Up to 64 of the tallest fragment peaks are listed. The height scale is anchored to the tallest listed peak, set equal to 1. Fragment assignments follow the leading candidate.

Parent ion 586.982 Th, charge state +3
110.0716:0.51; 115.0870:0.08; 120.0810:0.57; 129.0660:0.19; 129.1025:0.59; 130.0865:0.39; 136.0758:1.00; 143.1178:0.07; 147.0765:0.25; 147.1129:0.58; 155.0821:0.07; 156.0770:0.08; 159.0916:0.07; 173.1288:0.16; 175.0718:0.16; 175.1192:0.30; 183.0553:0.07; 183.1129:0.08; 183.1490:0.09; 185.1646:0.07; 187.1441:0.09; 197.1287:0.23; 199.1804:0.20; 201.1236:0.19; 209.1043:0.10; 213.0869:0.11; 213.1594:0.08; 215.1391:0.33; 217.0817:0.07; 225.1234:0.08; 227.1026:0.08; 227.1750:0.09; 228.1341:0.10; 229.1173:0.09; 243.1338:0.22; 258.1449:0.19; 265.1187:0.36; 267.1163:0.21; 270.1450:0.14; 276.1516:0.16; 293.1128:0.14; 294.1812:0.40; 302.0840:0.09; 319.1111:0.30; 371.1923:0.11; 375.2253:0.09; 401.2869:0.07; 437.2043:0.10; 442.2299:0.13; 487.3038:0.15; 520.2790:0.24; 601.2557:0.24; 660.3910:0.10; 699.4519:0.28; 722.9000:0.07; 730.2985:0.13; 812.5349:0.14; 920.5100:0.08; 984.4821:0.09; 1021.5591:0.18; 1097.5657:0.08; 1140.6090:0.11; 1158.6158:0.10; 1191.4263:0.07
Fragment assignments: 147.1129 -> y1 +K, 375.2253 -> y3 +VE, 920.5100 -> y8, 1021.5591 -> y9 +T, 1158.6158 -> y10 +H, 175.0718 -> b2 +SS, 129.1025 -> y1-18, 130.0865 -> y1-17, 258.1449 -> y2-18, 1140.6090 -> y10-18, 270.1450 -> b3-18, 147.0765 -> a2, 110.0716 -> H immonium, 120.0810 -> F immonium
Best match: SSILEAHTVEGFLVEK (high, 90%)
Modifications: none; Monoisotopic mass: 1757.9200 Da; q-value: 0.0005; Measured neutral mass: 1757.924 Da; Residues whose order the peaks leave open: I3-A6, V9-L13, V14-E15

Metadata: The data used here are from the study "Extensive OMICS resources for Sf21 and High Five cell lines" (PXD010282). Species in the dataset: Spodoptera frugiperda and Trichoplusia ni. Experimental condition: strain: Sf21; material: cells; extract: tryptic peptides, high pH reversed-phase prefractionated; method: MaxQuant Andromeda peak list, HCD FTMS. Digestion: trypsin. Fragment m/z values are singly charged equivalents where a charge could be assigned, and as recorded otherwise.